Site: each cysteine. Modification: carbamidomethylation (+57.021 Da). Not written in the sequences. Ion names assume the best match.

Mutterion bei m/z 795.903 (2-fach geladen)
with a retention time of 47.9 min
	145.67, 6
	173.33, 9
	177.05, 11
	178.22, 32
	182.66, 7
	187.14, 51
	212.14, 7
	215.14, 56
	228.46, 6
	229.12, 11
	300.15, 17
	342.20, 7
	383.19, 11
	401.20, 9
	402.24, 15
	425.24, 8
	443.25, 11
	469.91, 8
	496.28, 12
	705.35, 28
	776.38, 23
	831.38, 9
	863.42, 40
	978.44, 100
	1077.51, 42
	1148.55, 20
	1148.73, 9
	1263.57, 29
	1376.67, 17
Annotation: 187.14 a2, 215.14 b2, 229.12 int. LD, 300.15 int. LDA, 402.24 y3, 425.24 b4-H2O, 443.25 b4, 496.28 b5-H2O, 705.35 y6, 776.38 y7, 863.42 y8, 978.44 y9, 1077.51 y10, 1148.55 y11, 1263.57 y12, 1376.67 y13
Peptide call: TLLDAVDSASTDINR
How sure: near certain, 99%
Runners-up: none found
Monoisotopic mass: 1589.7897 Da
Intensity explained: 79%
Protein's organism: Mycolicibacterium smegmatis
Neutral mass: 1589.791 Da

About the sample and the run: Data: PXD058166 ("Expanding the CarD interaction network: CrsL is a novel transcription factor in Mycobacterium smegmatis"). The sample was obtained from Mycolicibacterium smegmatis. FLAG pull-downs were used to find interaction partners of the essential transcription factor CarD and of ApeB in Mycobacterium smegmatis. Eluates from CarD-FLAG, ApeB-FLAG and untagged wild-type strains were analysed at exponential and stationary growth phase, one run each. Sample conditions: material: cells; genotype: CarD-FLAG; treatment: anhydrotetracycline induction; dose: 1 ng/mL anhydrotetracycline; time: stationary phase (24 h); medium: Middlebrook 7H9 with 0.2% glycerol and 0.05% Tween 80; extract: anti-FLAG immunoprecipitation eluate. Protein cleavage by trypsin. Fragmentation by HCD; spectra measured on Orbitrap Fusion Lumos.